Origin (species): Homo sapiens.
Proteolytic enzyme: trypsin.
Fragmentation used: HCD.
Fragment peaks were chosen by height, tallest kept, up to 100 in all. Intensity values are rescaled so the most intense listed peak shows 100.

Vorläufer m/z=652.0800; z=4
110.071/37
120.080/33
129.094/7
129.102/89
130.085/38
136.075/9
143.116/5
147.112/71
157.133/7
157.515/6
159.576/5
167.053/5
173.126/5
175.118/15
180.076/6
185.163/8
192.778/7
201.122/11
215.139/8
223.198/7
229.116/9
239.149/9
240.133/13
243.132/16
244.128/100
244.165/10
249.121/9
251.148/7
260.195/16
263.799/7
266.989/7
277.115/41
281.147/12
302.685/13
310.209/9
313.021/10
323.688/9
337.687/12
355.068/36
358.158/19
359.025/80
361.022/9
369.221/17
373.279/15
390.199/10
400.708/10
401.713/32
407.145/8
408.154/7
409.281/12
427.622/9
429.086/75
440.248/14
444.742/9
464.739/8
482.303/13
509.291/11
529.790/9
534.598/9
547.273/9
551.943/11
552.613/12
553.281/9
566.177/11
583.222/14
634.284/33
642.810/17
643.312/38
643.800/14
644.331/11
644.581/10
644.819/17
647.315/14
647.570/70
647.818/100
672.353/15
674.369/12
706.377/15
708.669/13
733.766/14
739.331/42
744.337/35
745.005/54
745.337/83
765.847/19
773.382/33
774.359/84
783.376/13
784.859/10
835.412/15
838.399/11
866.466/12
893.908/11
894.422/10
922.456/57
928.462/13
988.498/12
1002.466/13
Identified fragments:
- y1 +K, 147.112
- y2 +L, 260.195
- y3 +L, 373.279
- y6 +MSD, 706.377
- y7 +E, 835.412
- y8 +S, 922.456
- y13++, 774.359
- y14++ +K, 838.399
- b1 +(+42.01)-H, 180.076
- b4++ +RQP, 281.147
- b5 +L, 674.369
- b5++, 337.687
- b6++ +Q, 401.713
- b8++ +QK, 529.790
- b18+++, 745.005
- y1-H2O, 129.102
- y1-NH3, 130.085
- y13-NH3++, 765.847
- y15-NH3++, 893.908
- prec-H2O++++, 647.570
- prec-NH3++++, 647.818
- H immonium, 110.071
- Y immonium, 136.075
- b18+++ isotope, 745.337
Candidate peptides:
* (+42.01)-HRQPLQQKPYNNHSEMSDLLK (firm)
PTMs: acetylation on the N-terminus; Chemical formula: C112H177N35O35S; Error: +1.6 ppm; Matched intensity: 42%; Cleavages seen: 12 of 20; Order not fixed by the main ion series: R2-P4, P9-H13, M16-D18